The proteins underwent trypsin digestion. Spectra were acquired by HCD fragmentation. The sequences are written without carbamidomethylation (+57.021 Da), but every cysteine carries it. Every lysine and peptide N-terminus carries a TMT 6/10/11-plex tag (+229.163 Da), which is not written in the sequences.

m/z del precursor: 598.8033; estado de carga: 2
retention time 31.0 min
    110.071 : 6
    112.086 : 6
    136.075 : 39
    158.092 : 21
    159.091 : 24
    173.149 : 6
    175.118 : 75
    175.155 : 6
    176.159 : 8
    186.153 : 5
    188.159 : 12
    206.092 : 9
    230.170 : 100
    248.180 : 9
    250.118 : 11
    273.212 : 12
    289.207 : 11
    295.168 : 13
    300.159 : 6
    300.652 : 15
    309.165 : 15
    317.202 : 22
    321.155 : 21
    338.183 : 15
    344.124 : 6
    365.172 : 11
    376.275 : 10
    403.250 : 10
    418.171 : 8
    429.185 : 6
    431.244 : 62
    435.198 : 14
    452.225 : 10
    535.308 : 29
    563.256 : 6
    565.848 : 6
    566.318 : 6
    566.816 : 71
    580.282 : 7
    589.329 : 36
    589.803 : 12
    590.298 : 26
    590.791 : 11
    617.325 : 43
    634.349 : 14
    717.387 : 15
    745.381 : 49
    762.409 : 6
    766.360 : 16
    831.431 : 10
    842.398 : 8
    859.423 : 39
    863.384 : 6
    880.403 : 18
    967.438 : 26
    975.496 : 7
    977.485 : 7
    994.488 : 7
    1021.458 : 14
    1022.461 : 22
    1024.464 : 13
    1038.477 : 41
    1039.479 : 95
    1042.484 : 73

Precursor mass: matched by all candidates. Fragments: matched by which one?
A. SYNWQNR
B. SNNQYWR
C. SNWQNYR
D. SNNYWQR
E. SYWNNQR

Answer C: SNWQNYR.

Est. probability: 99%
Explained peaks:
- 175.12: y1
- 338.18: y2
- 452.23: y3
- 580.28: y4
- 766.36: y5
- 880.40: y6
- 317.20: b1
- 431.24: b2
- 617.33: b3
- 745.38: b4
- 859.42: b5
- 158.09: y1-NH3
- 321.16: y2-NH3
- 435.20: y3-NH3
- 563.26: y4-NH3
- 863.38: y6-NH3
- 842.40: b5-NH3
- 289.21: a1
- 403.25: a2
- 589.33: a3
- 717.39: a4
- 831.43: a5
- 589.80: prec-H2O²⁺
- 429.19: internal-NWQ
- 112.09: imm R-NH3
- 136.08: imm Y
- 159.09: imm W
- 230.17: whole tag